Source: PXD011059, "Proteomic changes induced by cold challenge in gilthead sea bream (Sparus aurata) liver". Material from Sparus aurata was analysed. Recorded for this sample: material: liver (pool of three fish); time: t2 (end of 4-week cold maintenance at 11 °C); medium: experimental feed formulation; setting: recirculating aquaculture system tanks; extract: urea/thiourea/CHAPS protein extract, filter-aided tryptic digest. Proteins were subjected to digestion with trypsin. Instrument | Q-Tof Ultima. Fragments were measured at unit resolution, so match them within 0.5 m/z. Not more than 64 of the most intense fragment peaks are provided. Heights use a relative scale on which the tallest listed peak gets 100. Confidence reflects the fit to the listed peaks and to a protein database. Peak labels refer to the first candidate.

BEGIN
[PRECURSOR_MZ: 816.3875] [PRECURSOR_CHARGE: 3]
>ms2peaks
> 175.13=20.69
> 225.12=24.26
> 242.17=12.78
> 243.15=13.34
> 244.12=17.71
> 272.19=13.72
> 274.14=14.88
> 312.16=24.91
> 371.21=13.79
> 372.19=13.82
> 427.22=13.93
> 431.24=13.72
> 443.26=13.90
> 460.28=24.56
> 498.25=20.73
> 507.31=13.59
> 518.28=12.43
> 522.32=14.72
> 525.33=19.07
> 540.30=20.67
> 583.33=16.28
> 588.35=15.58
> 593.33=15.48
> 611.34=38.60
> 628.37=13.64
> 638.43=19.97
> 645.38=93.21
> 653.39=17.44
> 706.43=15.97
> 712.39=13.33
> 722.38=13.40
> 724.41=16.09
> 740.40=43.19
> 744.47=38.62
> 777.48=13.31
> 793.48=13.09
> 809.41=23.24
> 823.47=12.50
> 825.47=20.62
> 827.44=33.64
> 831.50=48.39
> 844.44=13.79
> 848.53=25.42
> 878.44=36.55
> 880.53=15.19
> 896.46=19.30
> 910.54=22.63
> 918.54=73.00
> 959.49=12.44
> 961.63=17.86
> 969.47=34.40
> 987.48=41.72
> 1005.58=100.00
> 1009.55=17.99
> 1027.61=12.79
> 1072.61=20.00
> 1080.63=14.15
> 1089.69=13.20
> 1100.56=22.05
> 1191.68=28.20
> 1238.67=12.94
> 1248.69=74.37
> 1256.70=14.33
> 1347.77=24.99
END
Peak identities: y1 at 175.13, b2 at 225.12, y2 at 274.14, b3 at 312.16, y3-NH3 at 443.26, y3 at 460.28, b4 at 498.25, a5 at 583.33, y4 at 588.35, b5-H2O at 593.33, b5 at 611.34, y5-NH3 at 628.37, y5 at 645.38, a6 at 712.39, b6 at 740.40, y6 at 744.47, b7 at 827.44, y7 at 831.50, y8 at 918.54, a8 at 959.49, b8-H2O at 969.47, b8 at 987.48, y9 at 1005.58, b9 at 1100.56, y10 at 1191.68, b11-H2O at 1238.67, y11 at 1248.69, b11 at 1256.70, y12 at 1347.77
Proposed sequence: SHSWLESC[+57.0215]IVGWSSSVGQWVR, secure
Mods: carbamidomethylation on C8
Formula: C109H159N31O32S
Calculated monoisotopic mass: 2446.1488 Da
Precursor error: -3.3 ppm
Matched intensity: 62%
From protein: mannose-1-phosphate guanylyltransferase (GMPPB, A0A671XWE4)
Species: Sparus aurata
Measured neutral mass: 2446.141 Da